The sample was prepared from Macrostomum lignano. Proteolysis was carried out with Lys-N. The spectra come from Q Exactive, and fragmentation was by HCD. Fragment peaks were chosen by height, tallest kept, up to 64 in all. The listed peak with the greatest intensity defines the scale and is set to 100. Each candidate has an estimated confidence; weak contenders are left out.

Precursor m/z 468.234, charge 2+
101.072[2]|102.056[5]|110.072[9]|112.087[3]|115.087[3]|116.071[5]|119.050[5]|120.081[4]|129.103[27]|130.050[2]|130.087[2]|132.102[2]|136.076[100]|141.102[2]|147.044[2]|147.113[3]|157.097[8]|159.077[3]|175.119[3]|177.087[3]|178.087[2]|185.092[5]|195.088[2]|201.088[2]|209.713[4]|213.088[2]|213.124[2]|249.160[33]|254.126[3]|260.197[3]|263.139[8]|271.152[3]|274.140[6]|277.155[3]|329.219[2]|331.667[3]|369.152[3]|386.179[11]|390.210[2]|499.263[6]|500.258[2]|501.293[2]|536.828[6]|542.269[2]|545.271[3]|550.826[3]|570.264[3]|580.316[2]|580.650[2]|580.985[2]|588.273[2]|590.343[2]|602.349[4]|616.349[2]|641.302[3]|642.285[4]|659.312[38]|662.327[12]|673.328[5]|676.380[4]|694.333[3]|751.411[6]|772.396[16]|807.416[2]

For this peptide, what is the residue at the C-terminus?
A, alanine.

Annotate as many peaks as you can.
112.09 = imm(R-NH3) | 136.08 = imm(Y) | 157.10 = internal PS-CO | 159.08 = y2-H2O | 177.09 = y2 | 185.09 = internal PS | 213.09 = internal DP | 249.16 = a2 | 271.15 = internal NR | 274.14 = y3 | 277.16 = b2 | 331.67 = b5++ | 386.18 = internal NRD | 499.26 = internal LNRD | 545.27 = y5 | 641.30 = y6-H2O | 642.29 = y6-NH3 | 659.31 = y6 | 662.33 = b5 | 772.40 = y7

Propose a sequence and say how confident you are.
- YLNRDPSA, 0.99

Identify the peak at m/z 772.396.
You are looking at y7 at m/z 772.396, which corresponds to the last 7 residues (LNRDPSA), charge 1+.